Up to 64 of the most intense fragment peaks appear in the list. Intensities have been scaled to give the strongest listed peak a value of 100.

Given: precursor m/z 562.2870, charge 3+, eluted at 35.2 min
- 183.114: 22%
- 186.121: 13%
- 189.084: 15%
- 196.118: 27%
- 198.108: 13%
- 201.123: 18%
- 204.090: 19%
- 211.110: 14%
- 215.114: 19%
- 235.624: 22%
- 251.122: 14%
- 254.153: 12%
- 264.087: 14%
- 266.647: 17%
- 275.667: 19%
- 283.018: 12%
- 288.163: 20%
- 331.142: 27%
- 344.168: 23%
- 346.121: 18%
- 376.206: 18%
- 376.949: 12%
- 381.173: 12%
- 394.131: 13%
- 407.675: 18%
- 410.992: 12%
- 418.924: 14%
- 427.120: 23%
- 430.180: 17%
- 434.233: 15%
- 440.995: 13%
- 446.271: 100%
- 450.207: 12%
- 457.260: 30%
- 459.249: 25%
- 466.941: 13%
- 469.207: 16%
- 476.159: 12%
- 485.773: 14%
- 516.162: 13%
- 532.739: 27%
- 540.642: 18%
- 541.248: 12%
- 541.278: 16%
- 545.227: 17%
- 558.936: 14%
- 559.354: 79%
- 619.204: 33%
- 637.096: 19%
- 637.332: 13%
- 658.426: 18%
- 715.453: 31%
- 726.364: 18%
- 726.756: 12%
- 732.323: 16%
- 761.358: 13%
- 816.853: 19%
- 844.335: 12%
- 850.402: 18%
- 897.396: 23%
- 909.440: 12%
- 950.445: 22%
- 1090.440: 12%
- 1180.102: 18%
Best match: LNSHM(ox)DQQGVISAIR
Match confidence: 0.70
Lower-ranked matches: LNSH(ox)MDQQGVISAIR 0.10
Observed mass: 1683.839 Da
Fragment annotation for the leading candidate: y4 446.271, y5 559.354, y6 658.426, y7 715.453, b2-NH3 211.110

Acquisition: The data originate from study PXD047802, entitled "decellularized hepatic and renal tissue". Species: Mus musculus. Decellularized scaffolds extracted with 4% CHAPS buffer, urea, on-filter (FASP) trypsin digestion, ZipTip C18 desalting; nanoHPLC 90 min 2–44% acetonitrile gradient on Impact II ESI-QTOF, label-free quantification. Proteins were subjected to digestion with trypsin. The data come from impact II.